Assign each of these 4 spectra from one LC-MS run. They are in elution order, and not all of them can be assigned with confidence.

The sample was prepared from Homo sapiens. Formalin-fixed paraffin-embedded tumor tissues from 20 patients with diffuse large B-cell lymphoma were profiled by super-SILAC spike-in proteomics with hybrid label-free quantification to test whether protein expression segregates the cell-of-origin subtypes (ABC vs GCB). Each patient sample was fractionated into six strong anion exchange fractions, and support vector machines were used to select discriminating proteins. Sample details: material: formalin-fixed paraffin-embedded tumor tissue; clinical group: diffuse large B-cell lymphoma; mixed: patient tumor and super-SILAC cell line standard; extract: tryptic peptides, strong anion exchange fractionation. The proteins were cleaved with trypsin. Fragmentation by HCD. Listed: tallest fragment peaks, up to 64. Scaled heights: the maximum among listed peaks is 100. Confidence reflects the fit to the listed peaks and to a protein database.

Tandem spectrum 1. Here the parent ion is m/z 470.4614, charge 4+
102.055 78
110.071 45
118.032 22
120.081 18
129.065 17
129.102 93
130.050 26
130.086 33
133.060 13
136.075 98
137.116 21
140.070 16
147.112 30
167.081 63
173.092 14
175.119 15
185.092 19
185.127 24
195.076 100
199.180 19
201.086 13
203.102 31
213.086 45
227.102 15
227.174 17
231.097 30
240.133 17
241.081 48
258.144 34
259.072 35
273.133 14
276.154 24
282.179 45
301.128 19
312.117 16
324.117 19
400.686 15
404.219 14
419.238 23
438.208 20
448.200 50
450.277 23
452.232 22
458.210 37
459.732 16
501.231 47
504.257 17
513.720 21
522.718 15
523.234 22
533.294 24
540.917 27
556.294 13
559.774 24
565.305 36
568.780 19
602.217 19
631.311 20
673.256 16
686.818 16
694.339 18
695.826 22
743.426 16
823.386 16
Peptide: EETQ[+0.9840]EDKDC[+57.0215]PIKEEK (0.85); or EETQEDKDC[+57.0215]PIKEEK isolated at M+1 (0.10)
The 1 Da shift has two readings: isotope or deamidation.
Mods: deamidation on Q4 and carbamidomethylation on C9; Calculated monoisotopic mass: 1877.8201 Da; Source protein: Tyrosine-protein phosphatase non-receptor type 1 (PTPN1, P18031); Position in protein: 336-350; Precursor neutral mass: 1877.816 Da
Fragment matches (first sequence):
ion	m/z
a(1)	102.06
y(1)-H2O	129.10
y(1)-NH3	130.09
y(1)	147.11
y(3)^2+	203.10
a(2)	231.10
b(2)-H2O	241.08
y(2)-H2O	258.14
y(2)	276.15
y(7)^2+	452.23
y(8)-NH3^2+	501.23
y(4)	533.29
y(13)^3+	540.92
y(10)^2+	631.31
y(11)-H2O^2+	686.82
y(11)^2+	695.83
y(6)	743.43

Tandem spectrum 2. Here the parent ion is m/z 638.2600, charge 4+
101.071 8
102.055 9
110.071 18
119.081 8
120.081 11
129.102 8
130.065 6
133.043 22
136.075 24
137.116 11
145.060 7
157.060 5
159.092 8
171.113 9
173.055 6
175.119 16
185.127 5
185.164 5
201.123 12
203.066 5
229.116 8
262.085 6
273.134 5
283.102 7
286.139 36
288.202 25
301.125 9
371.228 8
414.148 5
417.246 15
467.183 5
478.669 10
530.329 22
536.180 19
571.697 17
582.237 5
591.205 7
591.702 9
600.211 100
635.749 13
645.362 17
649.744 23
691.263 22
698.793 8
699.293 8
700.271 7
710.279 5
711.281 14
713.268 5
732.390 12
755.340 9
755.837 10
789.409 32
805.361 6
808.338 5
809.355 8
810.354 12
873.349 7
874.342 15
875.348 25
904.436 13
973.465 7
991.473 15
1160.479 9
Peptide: HYC[+57.0215]N[+0.9840]HNEDAGVTC[+57.0215]SDGSDLELR (0.50); or HYC[+57.0215]NHN[+0.9840]EDAGVTC[+57.0215]SDGSDLELR (0.50)
Same sequence; the site is what is uncertain.
Source protein: Scavenger receptor cysteine-rich type 1 protein M130 (CD163, Q86VB7); Position in protein: 353-374; Precursor neutral mass: 2549.011 Da
Fragment matches (first sequence):
ion	m/z
Imm-E	102.06
Imm-H	110.07
Imm-C(cam)	133.04
Imm-Y	136.08
GS internal	145.06
DG internal	173.06
y(1)	175.12
VT internal	201.12
SD internal	203.07
DL internal	229.12
TC[+57.0215] internal	262.09
a(2)	273.13
y(2)	288.20
b(2)	301.13
b(6)^2+	414.15
y(3)	417.25
b(12)^3+	467.18
b(7)^2+	478.67
y(4)	530.33
b(8)^2+	536.18
b(9)^2+	571.70
b(10)-H2O^2+	591.21
b(10)-NH3^2+	591.70
b(10)^2+	600.21
y(5)	645.36
b(11)^2+	649.74
b(12)-H2O^2+	691.26
b(12)^2+	700.27
y(6)	732.39
y(7)	789.41
y(8)	904.44
y(9)-H2O	973.47
y(9)	991.47

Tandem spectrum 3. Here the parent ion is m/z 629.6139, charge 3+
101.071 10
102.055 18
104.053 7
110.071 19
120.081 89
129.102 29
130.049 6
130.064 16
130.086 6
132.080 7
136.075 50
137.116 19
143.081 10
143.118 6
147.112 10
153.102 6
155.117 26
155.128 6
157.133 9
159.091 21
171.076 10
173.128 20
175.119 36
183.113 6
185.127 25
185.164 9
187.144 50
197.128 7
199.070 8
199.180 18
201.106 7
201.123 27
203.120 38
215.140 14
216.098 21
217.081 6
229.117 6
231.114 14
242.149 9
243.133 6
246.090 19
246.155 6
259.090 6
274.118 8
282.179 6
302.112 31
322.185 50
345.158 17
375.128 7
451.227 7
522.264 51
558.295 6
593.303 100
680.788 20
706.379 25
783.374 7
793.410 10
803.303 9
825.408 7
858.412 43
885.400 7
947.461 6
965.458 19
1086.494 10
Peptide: VMNMEESTN[+0.9840]GSLAAEFR (0.99)
Mods: deamidation on N9; Calculated monoisotopic mass: 1885.8186 Da; Source protein: Signal transducer and activator of transcription 1-alpha/beta (STAT1, P42224); Position in protein: 389-405; Precursor neutral mass: 1885.820 Da
Fragment matches:
ion	m/z
Imm-E	102.06
Imm-M	104.05
Imm-F	120.08
AA internal	143.08
LA-CO internal	157.13
SL-CO internal	173.13
y(1)	175.12
SL-H2O internal	183.11
LA internal	185.13
ES-H2O internal	199.07
SL internal	201.12
a(2)	203.12
ES internal	217.08
b(2)	231.11
MN internal	246.09
EE internal	259.09
y(2)	322.19
b(3)	345.16
NME internal	375.13
y(3)	451.23
y(4)	522.26
y(5)	593.30
y(6)	706.38
y(7)	793.41
b(7)-H2O	803.30
y(9)-H2O	947.46
y(9)	965.46

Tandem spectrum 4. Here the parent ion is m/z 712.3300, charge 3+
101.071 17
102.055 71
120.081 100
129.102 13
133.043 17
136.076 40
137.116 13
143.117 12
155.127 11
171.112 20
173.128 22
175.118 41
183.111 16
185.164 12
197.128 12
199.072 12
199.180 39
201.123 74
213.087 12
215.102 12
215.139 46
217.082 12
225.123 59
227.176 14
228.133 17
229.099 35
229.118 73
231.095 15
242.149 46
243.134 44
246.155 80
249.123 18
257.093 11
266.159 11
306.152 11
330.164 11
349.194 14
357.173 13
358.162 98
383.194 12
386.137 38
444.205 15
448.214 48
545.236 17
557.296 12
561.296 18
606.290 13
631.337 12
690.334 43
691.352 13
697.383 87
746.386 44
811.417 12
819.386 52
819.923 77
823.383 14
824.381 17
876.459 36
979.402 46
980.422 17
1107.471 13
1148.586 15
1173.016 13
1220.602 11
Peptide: [+43.0058]-SLDIQSLDIQC[+57.0215]EELSDAR (0.90)
Mods: carbamylation on the N-terminus and carbamidomethylation on C11; Calculated monoisotopic mass: 2133.9848 Da; Source protein: Ribonuclease inhibitor (RNH1, P13489); Position in protein: 2-19; Precursor neutral mass: 2133.968 Da
Fragment matches:
ion	m/z
Imm-Q	101.07
Imm-E	102.06
Imm-C(cam)	133.04
y(1)	175.12
y(2)	246.16
y(4)	448.21
y(9)-H2O^2+	545.24
y(5)	561.30
y(6)	690.33
y(7)	819.39
y(14)-H2O^2+	823.38
y(8)	979.40
y(9)	1107.47